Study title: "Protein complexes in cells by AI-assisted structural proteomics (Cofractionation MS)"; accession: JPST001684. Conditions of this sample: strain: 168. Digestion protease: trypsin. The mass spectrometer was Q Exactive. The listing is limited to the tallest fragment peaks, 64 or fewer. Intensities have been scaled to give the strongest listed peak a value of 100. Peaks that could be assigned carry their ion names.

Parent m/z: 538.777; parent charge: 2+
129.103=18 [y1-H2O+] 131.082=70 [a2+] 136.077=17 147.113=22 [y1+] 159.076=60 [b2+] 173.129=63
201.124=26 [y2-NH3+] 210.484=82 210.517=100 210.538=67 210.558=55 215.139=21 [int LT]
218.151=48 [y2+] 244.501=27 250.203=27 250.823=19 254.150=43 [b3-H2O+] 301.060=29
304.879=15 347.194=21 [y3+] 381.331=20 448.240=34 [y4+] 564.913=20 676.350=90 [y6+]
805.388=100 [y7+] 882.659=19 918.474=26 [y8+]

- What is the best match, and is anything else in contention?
  - ASLEDLTEAK (high)

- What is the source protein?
  Iron uptake system component EfeM (efeM, P39596), residues 128 to 137.